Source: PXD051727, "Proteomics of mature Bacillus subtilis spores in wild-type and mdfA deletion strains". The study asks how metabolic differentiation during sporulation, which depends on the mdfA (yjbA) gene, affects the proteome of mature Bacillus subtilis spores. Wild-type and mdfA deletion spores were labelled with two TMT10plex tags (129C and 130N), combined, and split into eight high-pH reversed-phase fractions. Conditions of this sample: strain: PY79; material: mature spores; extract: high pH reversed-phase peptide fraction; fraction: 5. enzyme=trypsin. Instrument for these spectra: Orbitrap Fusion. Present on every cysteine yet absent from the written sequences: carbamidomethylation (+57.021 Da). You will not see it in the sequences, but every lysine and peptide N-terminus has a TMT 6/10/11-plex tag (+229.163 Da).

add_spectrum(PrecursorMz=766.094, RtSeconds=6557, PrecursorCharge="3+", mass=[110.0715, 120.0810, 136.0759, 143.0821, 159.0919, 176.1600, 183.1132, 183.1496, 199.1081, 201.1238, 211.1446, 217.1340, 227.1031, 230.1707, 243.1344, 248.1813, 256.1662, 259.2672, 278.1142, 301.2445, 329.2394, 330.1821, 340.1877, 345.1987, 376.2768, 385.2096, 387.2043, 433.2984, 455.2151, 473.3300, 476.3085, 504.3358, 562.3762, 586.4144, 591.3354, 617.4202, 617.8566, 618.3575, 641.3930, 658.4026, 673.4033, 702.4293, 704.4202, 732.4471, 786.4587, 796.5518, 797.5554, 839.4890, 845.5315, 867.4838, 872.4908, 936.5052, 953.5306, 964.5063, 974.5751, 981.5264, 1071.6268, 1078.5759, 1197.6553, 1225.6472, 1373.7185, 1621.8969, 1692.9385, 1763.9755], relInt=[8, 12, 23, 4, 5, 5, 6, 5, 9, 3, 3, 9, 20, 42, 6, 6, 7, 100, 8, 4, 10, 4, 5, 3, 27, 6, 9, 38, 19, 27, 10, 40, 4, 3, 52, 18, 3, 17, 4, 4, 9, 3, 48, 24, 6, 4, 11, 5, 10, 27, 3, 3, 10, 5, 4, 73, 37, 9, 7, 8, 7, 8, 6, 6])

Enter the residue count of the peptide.
16 residues long.

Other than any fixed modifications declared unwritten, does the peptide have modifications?
Yes: deamidation on N3.

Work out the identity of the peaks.
ion	m/z
y1+ +K	376.2768
y2+ +G	433.2984
y3+ +A	504.3358
y4+ +I	617.4202
y5+ +D	732.4471
y6+ +I	845.5315
y7+ +E	974.5751
y8+ +P	1071.6268
b1+ +V	329.2394
b2+ +F	476.3085
b3+ +N[+0.9840]	591.3354
b4+ +L	704.4202
b5+ +Y	867.4838
b6+ +N	981.5264
b7+ +P	1078.5759
b8+ +F	1225.6472
b6-NH3+	964.5063
a1+	301.2445
a5+	839.4890
a6+	953.5306
a8+	1197.6553
internal PE-CO	199.1081
internal PE	227.1031
internal EI	243.1344
internal YN	278.1142
internal PEI	340.1877
internal PEID	455.2151
imm. F	120.0810
imm. Y	136.0759
tag ion	230.1707

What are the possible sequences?
VFN[+0.9840]LYNPFPEIDIAGK
How sure: 99%